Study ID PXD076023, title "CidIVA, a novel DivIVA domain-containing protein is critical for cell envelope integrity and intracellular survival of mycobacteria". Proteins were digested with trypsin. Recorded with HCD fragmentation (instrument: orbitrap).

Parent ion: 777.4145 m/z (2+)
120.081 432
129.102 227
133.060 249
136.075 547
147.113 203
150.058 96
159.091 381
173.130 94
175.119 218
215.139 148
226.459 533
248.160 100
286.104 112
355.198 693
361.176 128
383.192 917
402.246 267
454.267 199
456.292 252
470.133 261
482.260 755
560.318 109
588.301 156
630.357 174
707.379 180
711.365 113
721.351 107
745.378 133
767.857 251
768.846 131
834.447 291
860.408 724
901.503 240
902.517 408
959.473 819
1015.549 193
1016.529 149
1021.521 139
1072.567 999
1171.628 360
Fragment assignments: 175.119 = y1 +R | 402.246 = y4 +AGV | 630.357 = y6 +ID | 745.378 = y7 +D | 860.408 = y8 +D | 959.473 = y9 +V | 1072.567 = y10 +L | 1171.628 = y11 +V | 383.192 = b4 | 482.260 = b5 +V | 355.198 = a4 | 454.267 = a5
Rank 1: [-17.0265]-QSAIVLVDDIDAGVR
Match probability: 99%
Modified residues: cyclisation to pyroglutamate on the N-terminus
Elemental formula: C67H112N18O24
Mass error: +3.1 ppm
Matched intensity: 50%
Backbone bonds with an ion: 8 of 14
Observed mass: 1552.814 Da
Residues the ladder does not order: Q1-I4, I10-D11, A12-V14